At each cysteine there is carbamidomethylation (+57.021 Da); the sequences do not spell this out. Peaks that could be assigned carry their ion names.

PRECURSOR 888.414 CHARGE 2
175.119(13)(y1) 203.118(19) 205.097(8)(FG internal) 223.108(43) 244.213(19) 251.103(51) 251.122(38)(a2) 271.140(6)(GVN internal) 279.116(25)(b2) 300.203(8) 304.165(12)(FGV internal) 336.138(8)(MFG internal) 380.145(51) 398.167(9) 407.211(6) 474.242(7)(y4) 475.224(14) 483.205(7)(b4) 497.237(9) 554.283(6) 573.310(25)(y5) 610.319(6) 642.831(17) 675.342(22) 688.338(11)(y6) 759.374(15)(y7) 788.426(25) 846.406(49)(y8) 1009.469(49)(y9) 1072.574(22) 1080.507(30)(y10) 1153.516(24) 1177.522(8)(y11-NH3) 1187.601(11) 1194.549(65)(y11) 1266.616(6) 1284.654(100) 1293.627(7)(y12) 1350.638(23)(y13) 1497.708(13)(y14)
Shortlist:
1. FMFGVNAYSADVNNAR, confident, 99%
Formula: C78H114N22O24S; Calculated mass: 1774.8097 Da; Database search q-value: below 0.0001; Precursor neutral mass: 1774.813 Da
Likely interfering peptide: SYELPDGQVITVGNER [z=2] - b2 251.103; b3 380.145; y4 475.224; y6 675.342; y7 788.426; y10 1072.574; y11 1187.601; y12 1284.654

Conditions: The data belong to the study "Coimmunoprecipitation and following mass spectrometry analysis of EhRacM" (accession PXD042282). Origin (species): Entamoeba histolytica HM-1:IMSS. The study asks which proteins bind the Rho small GTPase EhRacM, a negative regulator of macropinocytosis in Entamoeba histolytica. HA-tagged EhRacM and an empty HA vector (mock) were expressed in trophozoites, crosslinked, and immunoprecipitated with anti-HA. Three independent co-IP pairs were analysed by shotgun proteomics. Experimental condition: strain: HM-1:IMSS; material: trophozoites; genotype: HA-EhRacM overexpression; treatment: DSP crosslinking; medium: BIS medium; extract: anti-HA co-immunoprecipitation eluate. Digestion of the proteins employed trypsin. Spectra were acquired on Orbitrap Fusion Lumos.